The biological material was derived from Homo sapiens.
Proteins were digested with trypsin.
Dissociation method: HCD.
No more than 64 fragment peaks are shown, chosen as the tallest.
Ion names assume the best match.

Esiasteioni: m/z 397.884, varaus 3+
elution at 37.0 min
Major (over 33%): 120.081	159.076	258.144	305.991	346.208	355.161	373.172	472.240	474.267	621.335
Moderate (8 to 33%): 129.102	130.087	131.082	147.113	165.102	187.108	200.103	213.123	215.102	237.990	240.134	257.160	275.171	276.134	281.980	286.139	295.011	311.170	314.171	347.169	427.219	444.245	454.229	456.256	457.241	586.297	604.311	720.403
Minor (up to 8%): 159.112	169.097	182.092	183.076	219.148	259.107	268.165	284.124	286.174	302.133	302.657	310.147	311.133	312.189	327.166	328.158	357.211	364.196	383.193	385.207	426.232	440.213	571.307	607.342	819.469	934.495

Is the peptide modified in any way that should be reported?
Modifications to report: none.

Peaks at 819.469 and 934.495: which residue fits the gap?
The difference is 115.026, which corresponds to aspartate (D), residue mass 115.027.

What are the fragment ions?
147.113 is y1, 275.171 is y2, 346.208 is y3, 474.267 is y4, 621.335 is y5, 311.170 is y5++, 720.403 is y6, 819.469 is y7, 934.495 is y8, 159.076 is b2, 258.144 is b3, 373.172 is b4, 472.240 is b5, 571.307 is b6, 129.102 is y1-H2O, 130.087 is y1-NH3, 257.160 is y2-H2O, 456.256 is y4-H2O, 457.241 is y4-NH3, 604.311 is y5-NH3, 302.657 is y5-NH3++, 240.134 is b3-H2O, 355.161 is b4-H2O, 454.229 is b5-H2O, 131.082 is a2, 444.245 is a5, 187.108 is internal VD-CO, 200.103 is internal QA, 215.102 is internal VD, 276.134 is internal FQ, 286.139 is internal AVD, 314.171 is internal VDV, 328.158 is internal QAQ, 347.169 is internal FQA, 385.207 is internal AVDV, 120.081 is Imm-F

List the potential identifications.
SAVDVVFQAQK
Conf.: 0.99
Could also be: none in contention

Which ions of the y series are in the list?
y1, y2, y3, y4, y5, y6, y7 and y8.

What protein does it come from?
Elongator complex protein 6 (ELP6, Q0PNE2), residues 89 to 99.

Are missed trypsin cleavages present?
There are none.

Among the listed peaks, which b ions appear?
b2, b3, b4, b5 and b6.